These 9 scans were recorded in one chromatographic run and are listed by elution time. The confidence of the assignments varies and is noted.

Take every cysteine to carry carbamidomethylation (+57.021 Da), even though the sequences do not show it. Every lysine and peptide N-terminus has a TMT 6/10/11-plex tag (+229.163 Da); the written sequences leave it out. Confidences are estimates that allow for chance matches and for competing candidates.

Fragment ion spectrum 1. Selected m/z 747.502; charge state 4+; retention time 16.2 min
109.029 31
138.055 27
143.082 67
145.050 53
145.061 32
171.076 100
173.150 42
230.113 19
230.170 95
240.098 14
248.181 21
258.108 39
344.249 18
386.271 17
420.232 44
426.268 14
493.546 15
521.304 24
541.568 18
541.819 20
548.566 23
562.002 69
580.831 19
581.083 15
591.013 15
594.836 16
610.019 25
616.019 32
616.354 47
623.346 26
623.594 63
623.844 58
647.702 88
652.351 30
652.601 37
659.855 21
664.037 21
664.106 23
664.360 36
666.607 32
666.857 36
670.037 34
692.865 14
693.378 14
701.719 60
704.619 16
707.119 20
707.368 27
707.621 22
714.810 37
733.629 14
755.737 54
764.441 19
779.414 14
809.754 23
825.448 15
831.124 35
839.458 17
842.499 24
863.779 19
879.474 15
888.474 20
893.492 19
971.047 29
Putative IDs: unassigned
Observed mass: 2985.979 Da

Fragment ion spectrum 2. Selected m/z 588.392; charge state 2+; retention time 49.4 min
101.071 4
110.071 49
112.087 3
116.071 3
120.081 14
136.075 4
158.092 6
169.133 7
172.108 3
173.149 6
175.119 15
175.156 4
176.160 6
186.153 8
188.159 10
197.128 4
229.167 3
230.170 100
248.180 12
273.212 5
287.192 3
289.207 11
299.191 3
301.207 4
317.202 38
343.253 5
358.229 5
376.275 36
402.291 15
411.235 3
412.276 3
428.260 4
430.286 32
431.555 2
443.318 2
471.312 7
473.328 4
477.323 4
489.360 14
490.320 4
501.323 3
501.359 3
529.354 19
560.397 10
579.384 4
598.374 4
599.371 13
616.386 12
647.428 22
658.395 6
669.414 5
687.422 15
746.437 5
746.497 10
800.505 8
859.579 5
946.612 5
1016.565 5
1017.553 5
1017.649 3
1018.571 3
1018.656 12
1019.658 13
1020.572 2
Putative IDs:
1. SIVSALK, 90%
Taxon: Homo sapiens
Observed mass: 1174.769 Da
Fragment ions: 376.275: y1 | 489.360: y2 | 560.397: y3 | 647.428: y4 | 746.497: y5 | 859.579: y6 | 317.202: b1 | 430.286: b2 | 529.354: b3 | 616.386: b4 | 687.422: b5 | 800.505: b6 | 412.276: b2-18 | 598.374: b4-18 | 669.414: b5-18 | 289.207: a1 | 402.291: a2 | 501.359: a3 | 579.384: p-18^2 | 230.170: intact tag

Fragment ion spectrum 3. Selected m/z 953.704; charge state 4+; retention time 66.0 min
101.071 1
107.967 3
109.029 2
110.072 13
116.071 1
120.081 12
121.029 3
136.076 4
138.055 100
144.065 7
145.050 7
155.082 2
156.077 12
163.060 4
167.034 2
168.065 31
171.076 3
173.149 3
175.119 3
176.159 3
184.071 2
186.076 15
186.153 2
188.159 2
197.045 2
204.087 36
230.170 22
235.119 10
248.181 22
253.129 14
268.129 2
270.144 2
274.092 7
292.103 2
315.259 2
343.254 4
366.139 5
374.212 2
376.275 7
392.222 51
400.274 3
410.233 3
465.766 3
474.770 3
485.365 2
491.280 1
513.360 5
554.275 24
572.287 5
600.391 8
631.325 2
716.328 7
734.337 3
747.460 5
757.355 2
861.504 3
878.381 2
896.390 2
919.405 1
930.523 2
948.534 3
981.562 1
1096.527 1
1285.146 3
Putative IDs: none found
Observed mass: 3810.787 Da

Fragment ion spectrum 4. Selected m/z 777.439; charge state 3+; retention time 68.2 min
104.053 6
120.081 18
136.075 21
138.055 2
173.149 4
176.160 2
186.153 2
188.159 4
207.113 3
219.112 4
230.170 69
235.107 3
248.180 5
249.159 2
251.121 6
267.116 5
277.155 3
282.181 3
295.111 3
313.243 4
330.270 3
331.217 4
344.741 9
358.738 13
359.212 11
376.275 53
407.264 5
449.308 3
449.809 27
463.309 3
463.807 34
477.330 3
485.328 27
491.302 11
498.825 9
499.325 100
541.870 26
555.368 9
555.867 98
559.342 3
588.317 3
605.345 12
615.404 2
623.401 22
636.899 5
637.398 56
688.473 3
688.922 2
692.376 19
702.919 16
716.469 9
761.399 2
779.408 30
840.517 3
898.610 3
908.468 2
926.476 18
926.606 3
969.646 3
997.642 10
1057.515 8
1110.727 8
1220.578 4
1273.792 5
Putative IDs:
1. EKPLALYMFSSNDK, 99%
Taxon: Homo sapiens
Observed mass: 2329.295 Da
Fragment ions: 376.275: y1 | 491.302: y2 | 605.345: y3 | 692.376: y4 | 779.408: y5 | 926.476: y6 | 1057.515: y7 | 1220.578: y8 | 359.212: b1 | 716.469: b2 | 358.738: b2^2 | 407.264: b3^2 | 926.606: b4 | 463.807: b4^2 | 997.642: b5 | 499.325: b5^2 | 1110.727: b6 | 555.867: b6^2 | 1273.792: b7 | 637.398: b7^2 | 702.919: b8^2 | 588.317: y3-17 | 761.399: y5-18 | 908.468: y6-18 | 331.217: a1 | 688.473: a2 | 898.610: a4 | 969.646: a5 | 207.113: int. FS-28 | 235.107: int. FS | 249.159: int. LY-28 | 267.116: int. YM-28 | 277.155: int. LY | 282.181: int. PLA | 295.111: int. YM | 104.053: M immonium | 120.081: F immonium | 136.075: Y immonium | 230.170: intact tag

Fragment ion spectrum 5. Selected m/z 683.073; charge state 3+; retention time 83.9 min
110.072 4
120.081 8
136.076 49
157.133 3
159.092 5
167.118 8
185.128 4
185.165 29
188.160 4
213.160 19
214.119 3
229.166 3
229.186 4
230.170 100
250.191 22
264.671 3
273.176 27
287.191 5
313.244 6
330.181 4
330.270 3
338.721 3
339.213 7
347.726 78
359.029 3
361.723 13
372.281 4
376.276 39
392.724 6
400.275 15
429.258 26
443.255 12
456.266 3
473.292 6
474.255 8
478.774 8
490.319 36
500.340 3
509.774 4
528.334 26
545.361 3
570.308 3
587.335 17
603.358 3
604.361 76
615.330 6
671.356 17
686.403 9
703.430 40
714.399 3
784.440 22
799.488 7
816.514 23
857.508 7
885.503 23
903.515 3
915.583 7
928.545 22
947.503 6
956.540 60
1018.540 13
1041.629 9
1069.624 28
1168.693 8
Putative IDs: no confident match
Observed mass: 2046.197 Da

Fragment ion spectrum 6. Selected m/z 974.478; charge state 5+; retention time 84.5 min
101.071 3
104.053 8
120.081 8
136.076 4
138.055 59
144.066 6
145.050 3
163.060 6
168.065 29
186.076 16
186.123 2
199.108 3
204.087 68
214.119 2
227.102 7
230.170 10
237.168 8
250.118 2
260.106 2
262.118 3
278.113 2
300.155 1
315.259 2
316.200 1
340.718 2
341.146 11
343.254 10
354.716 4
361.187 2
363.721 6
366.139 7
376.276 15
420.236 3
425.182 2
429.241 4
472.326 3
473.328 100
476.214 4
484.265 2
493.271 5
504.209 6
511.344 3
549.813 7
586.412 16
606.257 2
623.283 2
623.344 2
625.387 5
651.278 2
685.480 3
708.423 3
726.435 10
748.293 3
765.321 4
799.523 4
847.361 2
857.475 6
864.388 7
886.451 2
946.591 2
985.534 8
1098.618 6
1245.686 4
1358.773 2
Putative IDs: unassigned
Observed mass: 4867.354 Da

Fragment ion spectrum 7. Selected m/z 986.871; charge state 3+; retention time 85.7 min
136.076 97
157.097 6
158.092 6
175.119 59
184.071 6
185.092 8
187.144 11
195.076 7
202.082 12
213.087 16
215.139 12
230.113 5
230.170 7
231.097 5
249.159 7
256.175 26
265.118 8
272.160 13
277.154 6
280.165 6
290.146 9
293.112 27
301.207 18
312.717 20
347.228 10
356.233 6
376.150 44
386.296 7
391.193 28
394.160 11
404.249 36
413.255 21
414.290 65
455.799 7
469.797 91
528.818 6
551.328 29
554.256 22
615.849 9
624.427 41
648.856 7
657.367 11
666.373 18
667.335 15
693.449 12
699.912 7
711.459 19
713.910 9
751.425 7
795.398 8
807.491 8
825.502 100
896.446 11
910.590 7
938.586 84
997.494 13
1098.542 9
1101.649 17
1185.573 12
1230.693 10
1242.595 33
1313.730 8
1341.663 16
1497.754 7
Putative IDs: no peptide assigned
Observed mass: 2957.591 Da

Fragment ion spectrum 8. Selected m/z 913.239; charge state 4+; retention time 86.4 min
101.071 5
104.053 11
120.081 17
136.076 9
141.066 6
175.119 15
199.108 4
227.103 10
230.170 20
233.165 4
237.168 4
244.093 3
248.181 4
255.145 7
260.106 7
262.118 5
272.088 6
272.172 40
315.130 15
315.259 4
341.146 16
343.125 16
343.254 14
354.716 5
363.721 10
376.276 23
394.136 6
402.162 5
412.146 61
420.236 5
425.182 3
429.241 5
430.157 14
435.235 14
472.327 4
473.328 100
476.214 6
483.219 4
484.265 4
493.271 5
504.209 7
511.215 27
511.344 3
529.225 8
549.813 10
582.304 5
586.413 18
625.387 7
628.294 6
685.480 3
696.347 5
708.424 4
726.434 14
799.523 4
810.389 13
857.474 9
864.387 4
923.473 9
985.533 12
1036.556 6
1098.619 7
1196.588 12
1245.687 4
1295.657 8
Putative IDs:
1. LPANTMQLFLDNNSIEGIPENYFNVIPK, 90%
Taxon: Homo sapiens
Observed mass: 3648.927 Da
Fragment ions: 376.276: y1 | 473.328: y2 | 237.168: y2^2 | 586.413: y3 | 685.480: y4 | 799.523: y5 | 343.254: b1 | 511.344: b3 | 625.387: b4 | 726.434: b5 | 857.474: b6 | 985.533: b7 | 1098.619: b8 | 1245.687: b9 | 708.424: b5-18 | 315.259: a1 | 341.146: int. PEN | 425.182: int. NYF | 504.209: int. PENY | 101.071: Q immonium | 104.053: M immonium | 120.081: F immonium | 136.076: Y immonium | 230.170: intact tag

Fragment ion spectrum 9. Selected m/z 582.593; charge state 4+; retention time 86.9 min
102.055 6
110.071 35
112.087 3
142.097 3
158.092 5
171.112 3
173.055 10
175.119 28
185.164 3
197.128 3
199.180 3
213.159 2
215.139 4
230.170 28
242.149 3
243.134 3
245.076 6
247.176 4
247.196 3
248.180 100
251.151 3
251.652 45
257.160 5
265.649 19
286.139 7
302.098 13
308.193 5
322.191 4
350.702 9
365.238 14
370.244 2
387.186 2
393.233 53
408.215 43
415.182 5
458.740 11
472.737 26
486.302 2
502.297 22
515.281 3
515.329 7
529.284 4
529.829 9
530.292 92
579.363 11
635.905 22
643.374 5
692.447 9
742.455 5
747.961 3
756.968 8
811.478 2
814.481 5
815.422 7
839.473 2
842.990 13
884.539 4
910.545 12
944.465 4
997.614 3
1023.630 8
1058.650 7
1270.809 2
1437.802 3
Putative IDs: no peptide assigned
Observed mass: 2326.343 Da

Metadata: Source organism: Homo sapiens. Experimental condition: run type: fraction series; material: corneal stroma tissue (surgical lenticule); clinical group: myopia; tmt channels: low myopia (3 pools) and high myopia (3 pools); fraction: fraction 14. The digest was prepared with trypsin. How were the spectra acquired? On Q Exactive, using HCD.